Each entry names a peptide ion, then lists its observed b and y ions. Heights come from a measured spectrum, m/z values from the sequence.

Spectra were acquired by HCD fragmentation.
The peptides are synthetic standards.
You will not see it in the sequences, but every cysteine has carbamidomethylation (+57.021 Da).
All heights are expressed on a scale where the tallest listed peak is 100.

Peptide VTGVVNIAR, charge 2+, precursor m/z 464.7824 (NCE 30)
175.119	10	y1
201.123	31	b2
246.156	5	y2
258.145	13	b3
286.679	2	y5(2+)
336.214	2	y6(2+)
357.213	8	b4
359.240	4	y3
415.248	7	y8(2+)
456.282	6	b5
473.283	24	y4
572.352	56	y5
671.420	9	y6
728.441	100	y7
829.489	31	y8

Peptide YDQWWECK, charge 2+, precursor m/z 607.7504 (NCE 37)
147.113	17	y1
279.098	23	b2
307.143	100	y2
407.156	14	b3
436.186	29	y3
593.235	3	b4
622.265	43	y4
808.345	17	y5
936.403	3	y6
1051.430	7	y7

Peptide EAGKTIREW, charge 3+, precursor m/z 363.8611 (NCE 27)
205.097	8	y1
352.690	2	y5(2+)
378.722	4	b7(2+)
386.203	1	b4
416.737	8	y6(2+)
443.243	12	b8(2+)
445.248	41	y7(2+)
480.767	24	y8(2+)
490.241	100	y3
603.325	32	y4
704.373	47	y5

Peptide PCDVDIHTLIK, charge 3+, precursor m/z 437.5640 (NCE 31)
147.113	75	y1
187.144	7	y3(2+)
258.091	39	b2
260.197	32	y2
306.197	58	y5(2+)
362.739	53	y6(2+)
373.118	44	b3
373.281	13	y3
419.182	49	b7(2+)
420.253	6	y7(2+)
469.705	81	b8(2+)
469.787	6	y8(2+)
472.186	23	b4
474.329	59	y4
526.247	13	b9(2+)
527.301	7	y9(2+)
582.790	4	b10(2+)
587.213	100	b5
607.316	18	y10(2+)
611.388	40	y5
700.297	14	b6
724.472	10	y6
837.356	2	b7
839.499	18	y7
938.404	2	b8
938.567	7	y8
1051.488	2	b9
1053.594	3	y9

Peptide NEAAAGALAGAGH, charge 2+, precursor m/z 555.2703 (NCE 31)
156.077	18	y1
213.098	18	y2
244.093	100	b2
284.135	10	y3
315.130	75	b3
341.157	35	y4
386.167	30	b4
412.194	32	y5
457.204	7	b5
514.226	2	b6
525.278	21	y6
585.263	3	b7
596.315	11	y7
653.337	60	y8
698.347	1	b8
724.374	57	y9
795.411	49	y10
866.448	48	y11

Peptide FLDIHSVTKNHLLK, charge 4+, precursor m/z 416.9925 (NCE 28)
147.113	36	y1
187.144	2	y3(2+)
255.674	5	y4(2+)
260.197	19	y2
261.160	13	b2
312.695	7	y5(2+)
313.668	3	b5(2+)
373.281	9	y3
376.187	10	b3
376.742	5	y6(2+)
392.900	38	y10(3+)
427.266	16	y7(2+)
430.594	34	y11(3+)
468.937	96	y12(3+)
476.801	6	y8(2+)
489.271	5	b4
506.631	100	y13(3+)
510.340	9	y4
520.317	45	y9(2+)
588.846	75	y10(2+)
624.383	19	y5
645.388	27	y11(2+)
702.902	39	y12(2+)
752.478	5	y6
853.525	11	y7
952.594	4	y8
1039.626	9	y9

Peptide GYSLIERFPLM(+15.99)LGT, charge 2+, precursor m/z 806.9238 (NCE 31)
120.066	11	y1
177.087	12	y2
221.092	49	b2
290.171	20	y3
308.124	100	b3
410.222	2	b7(2+)
421.208	37	b4
437.206	21	y4
483.756	3	b8(2+)
532.282	16	b9(2+)
534.292	13	b5
588.824	27	b10(2+)
647.343	43	y6
662.342	56	b11(2+)
663.335	5	b6
718.884	15	b12(2+)
747.395	11	b13(2+)
778.413	1	y13(2+)
794.412	20	y7
819.436	75	b7
950.513	25	y8
966.504	83	b8
1063.557	7	b9
1079.555	69	y9
1176.641	52	b10
1192.639	48	y10
1305.724	11	y11
1323.677	63	b11
1392.755	11	y12
1436.761	8	b12
1493.782	2	b13

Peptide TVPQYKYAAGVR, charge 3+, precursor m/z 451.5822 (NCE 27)
175.119	1	y1
201.123	13	b2
331.209	3	y3
402.246	6	y4
464.256	4	y8(2+)
473.283	7	y5
528.285	5	y9(2+)
576.812	100	y10(2+)
636.346	9	y6
764.441	5	y7
927.505	17	y8

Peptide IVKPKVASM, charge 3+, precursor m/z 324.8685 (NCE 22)
150.058	100	y1
213.160	45	b2
237.090	15	y2
316.675	5	y6(2+)
368.758	9	b7(2+)
380.723	15	y7(2+)
412.274	32	b8(2+)
430.257	32	y8(2+)
632.344	89	y6

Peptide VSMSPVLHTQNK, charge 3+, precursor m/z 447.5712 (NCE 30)
147.113	9	y1
187.108	25	b2
261.156	10	y2
314.164	4	y5(2+)
370.706	6	y6(2+)
389.214	6	y3
420.240	6	y7(2+)
468.767	100	y8(2+)
490.262	29	y4
502.233	3	b5
512.283	55	y9(2+)
577.803	9	y10(2+)
621.319	18	y11(2+)
627.321	48	y5
740.405	46	y6
839.473	14	y7
936.526	46	y8
1023.558	21	y9

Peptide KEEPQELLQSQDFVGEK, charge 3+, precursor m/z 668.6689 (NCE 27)
147.113	9	y1
258.145	4	b2
276.155	3	y2
306.653	6	b5(2+)
333.177	39	y3
371.174	30	b6(2+)
387.187	23	b3
411.703	2	y7(2+)
427.716	22	b7(2+)
432.245	15	y4
455.219	7	y8(2+)
484.258	14	b8(2+)
519.249	8	y9(2+)
548.288	6	b9(2+)
575.791	5	y10(2+)
579.314	17	y5
591.804	8	b10(2+)
612.299	18	b5
632.333	1	y11(2+)
655.833	1	b11(2+)
694.341	36	y6
713.346	4	b12(2+)
741.341	93	b6
786.881	2	b13(2+)
809.410	8	y14(2+)
822.399	24	y7
836.415	7	b14(2+)
854.425	100	b7
909.431	99	y8
967.509	43	b8
1037.490	53	y9
1095.568	11	b9
1150.574	17	y10
1182.600	2	b10
1263.658	2	y11